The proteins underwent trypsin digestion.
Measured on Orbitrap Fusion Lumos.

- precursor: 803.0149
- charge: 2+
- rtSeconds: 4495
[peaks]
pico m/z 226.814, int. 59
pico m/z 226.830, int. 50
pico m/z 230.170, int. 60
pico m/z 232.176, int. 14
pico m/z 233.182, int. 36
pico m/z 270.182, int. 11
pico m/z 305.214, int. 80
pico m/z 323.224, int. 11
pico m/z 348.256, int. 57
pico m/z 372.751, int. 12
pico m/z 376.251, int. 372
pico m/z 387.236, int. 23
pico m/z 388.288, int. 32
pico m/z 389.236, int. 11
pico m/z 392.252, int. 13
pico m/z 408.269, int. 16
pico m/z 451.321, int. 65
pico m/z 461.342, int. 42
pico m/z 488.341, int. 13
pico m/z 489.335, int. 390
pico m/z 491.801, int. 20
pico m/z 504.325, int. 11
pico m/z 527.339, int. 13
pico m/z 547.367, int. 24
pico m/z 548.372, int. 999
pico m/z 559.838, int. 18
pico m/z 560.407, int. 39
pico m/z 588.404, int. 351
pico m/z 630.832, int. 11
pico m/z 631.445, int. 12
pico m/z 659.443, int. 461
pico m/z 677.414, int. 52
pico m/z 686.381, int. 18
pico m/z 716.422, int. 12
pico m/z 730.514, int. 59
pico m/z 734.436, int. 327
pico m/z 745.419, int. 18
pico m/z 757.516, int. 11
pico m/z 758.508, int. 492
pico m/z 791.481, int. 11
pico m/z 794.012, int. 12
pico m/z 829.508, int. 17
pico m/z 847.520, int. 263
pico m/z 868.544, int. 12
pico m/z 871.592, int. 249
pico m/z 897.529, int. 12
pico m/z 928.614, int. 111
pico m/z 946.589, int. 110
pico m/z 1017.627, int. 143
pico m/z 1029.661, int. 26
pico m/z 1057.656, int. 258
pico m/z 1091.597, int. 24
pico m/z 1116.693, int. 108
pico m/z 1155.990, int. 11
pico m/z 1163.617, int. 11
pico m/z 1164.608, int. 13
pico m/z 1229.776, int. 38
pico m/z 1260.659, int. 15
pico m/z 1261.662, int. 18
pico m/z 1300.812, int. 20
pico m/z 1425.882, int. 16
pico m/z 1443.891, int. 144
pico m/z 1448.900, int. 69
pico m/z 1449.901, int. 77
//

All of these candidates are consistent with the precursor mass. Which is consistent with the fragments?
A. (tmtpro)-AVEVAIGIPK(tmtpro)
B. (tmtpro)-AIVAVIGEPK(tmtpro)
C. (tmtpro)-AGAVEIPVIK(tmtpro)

Choice B ((tmtpro)-AIVAVIGEPK(tmtpro)). Matching the b and y ions to the spectrum gives 5 for A, 17 for B and 3 for C.

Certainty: confident, 99%
Peaks accounted for: 451.32 y1, 548.37 y2, 677.41 y3, 734.44 y4, 847.52 y5, 946.59 y6, 1017.63 y7, 1116.69 y8, 1229.78 y9, 376.25 b1, 489.34 b2, 588.40 b3, 659.44 b4, 758.51 b5, 871.59 b6, 928.61 b7, 1057.66 b8, 716.42 y4-H2O, 829.51 y5-H2O, 348.26 a1, 461.34 a2, 560.41 a3, 631.45 a4, 730.51 a5, 1029.66 a8, 794.01 prec-H2O++, 270.18 VAV internal, 305.21 whole tag